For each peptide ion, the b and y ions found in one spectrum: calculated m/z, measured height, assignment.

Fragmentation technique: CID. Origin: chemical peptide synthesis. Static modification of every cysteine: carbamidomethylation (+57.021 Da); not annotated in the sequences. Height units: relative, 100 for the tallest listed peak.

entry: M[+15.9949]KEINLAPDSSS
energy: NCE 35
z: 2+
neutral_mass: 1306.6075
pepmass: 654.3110
mz_array: [276.138,395.141,405.180,492.194,514.758,518.264,558.274,563.231,580.793,601.790,632.307,676.315,745.391,790.358,816.428,903.442,1028.508,1032.484,1115.540]
intensity_array: [1,2,1,79,2,9,5,37,2,9,8,4,40,8,100,1,3,2,2]
ann: ["b2","y4","b3","y5","b9(2+)","b4","b10(2+)","y6","y11(2+)","b11(2+)","b5","y7","b6","y8","b7","y9","b9","y10","b10"]

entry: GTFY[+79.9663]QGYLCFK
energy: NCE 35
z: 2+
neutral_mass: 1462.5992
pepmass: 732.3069
mz_array: [294.181,306.145,454.212,458.223,549.174,567.296,579.738,653.272,677.233,703.796,787.381,897.318,915.439,1010.402,1158.469,1170.433,1305.537,1317.501]
intensity_array: [12,2,47,3,19,48,2,100,28,49,74,18,49,16,32,10,5,15]
ann: ["y2","b3","y3","y7(2+)","b4","y4","y8(2+)","y9(2+)","b5","y10(2+)","y6","b7","y7","b8","y8","b9","y9","b10"]

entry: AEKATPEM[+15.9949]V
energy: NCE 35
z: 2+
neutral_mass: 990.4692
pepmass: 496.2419
mz_array: [200.613,201.087,265.122,329.182,364.185,394.164,396.202,400.219,437.702,460.723,491.217,501.267,592.265,598.320,663.302,727.362,791.397,874.398]
intensity_array: [2,14,42,9,2,10,3,23,100,8,46,12,20,3,11,19,24,13]
ann: ["b4(2+)","b2","y2","b3","b7(2+)","y3","y7(2+)","b4","b8(2+)","y8(2+)","y4","b5","y5","b6","y6","b7","y7","b8"]